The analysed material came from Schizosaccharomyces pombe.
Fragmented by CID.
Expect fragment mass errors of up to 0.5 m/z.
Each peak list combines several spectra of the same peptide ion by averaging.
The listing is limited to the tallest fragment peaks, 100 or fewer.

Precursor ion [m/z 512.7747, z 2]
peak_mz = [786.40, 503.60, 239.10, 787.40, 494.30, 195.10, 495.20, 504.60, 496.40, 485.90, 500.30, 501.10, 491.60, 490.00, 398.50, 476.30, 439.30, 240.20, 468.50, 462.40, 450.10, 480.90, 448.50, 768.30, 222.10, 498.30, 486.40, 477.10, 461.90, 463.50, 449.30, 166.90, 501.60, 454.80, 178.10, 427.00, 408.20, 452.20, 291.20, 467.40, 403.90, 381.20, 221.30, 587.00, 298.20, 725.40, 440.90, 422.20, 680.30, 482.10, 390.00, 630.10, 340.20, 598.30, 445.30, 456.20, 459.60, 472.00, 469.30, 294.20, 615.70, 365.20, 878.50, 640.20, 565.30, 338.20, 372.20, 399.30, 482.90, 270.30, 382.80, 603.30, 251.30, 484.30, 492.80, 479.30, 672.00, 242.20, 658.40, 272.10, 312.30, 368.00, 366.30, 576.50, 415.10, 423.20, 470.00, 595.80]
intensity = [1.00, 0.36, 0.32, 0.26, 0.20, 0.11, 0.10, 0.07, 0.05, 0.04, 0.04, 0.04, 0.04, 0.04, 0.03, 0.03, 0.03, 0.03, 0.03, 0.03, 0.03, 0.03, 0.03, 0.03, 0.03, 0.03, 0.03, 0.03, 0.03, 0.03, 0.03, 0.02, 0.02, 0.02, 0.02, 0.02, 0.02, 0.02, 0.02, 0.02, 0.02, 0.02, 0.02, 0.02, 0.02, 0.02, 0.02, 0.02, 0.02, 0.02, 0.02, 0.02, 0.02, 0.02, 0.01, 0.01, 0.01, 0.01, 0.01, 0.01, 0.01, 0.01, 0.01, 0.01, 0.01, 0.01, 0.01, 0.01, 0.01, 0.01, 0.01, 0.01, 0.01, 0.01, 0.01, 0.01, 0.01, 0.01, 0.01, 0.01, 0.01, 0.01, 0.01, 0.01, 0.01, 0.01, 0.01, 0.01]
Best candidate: THPLSNLDK
Certainty: moderate, 80%
Runners-up: anything else, very low, 20%
Matched peaks:
ion	m/z
b2	239.10
y8^2	462.40
precursor-H2O^2	503.60
y7	786.40
y7 isotope	787.40